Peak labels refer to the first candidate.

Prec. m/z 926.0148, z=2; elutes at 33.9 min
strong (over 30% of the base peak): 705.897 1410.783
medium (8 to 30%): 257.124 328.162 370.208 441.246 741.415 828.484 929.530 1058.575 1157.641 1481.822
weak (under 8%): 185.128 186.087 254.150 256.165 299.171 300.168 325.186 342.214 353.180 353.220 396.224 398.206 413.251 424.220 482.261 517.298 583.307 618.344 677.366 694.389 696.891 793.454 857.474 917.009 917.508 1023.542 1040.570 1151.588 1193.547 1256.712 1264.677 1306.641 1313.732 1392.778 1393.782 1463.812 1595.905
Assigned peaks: 517.298 (y4) | 618.344 (y5) | 828.484 (y7) | 929.530 (y8) | 1058.575 (y9) | 1157.641 (y10) | 1256.712 (y11) | 1313.732 (y12) | 1410.783 (y13) | 705.897 (y13++) | 1481.822 (y14) | 741.415 (y14++) | 186.087 (b2) | 257.124 (b3) | 370.208 (b4) | 441.246 (b5) | 694.389 (b8) | 793.454 (b9) | 1023.542 (b11) | 1040.570 (y9-H2O) | 1392.778 (y13-H2O) | 696.891 (y13-H2O++) | 1463.812 (y14-H2O) | 353.180 (b4-NH3) | 424.220 (b5-NH3) | 677.366 (b8-NH3) | 342.214 (a4) | 413.251 (a5) | 917.009 (prec-H2O++) | 917.508 (prec-NH3++) | 185.128 (int(AI)) | 254.150 (int(PGV)) | 256.165 (int(AIA)) | 299.171 (int(NAI)) | 325.186 (int(APGV)) | 353.220 (int(AIAP)) | 482.261 (int(PGVVE)) | 583.307 (int(PGVVET)) | 1393.782 (y13-H2O 13C)
Shortlist:
- ANAIAPGVVETPLTEQIK: almost certain
Theoretical neutral mass: 1850.0149 Da | Error: +0.1 ppm | Bond coverage: 12 of 17 | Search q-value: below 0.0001 | From protein: 3-oxoacyl-[acyl-carrier-protein] reductase FabG (fabG4, A0A0D8FQT8) | Residues: 178-195 | Order not fixed by the main ion series: A1-N2, P12-L13, E15-K18

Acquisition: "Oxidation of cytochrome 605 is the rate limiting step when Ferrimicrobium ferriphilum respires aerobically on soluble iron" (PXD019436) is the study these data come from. The sample under study is from Ferrimicrobium acidiphilum DSM 19497. Recorded for this sample: strain: DSM 19497; material: cells. Protease for the digest: trypsin. Acquisition details: instrument Orbitrap Fusion, fragmentation HCD.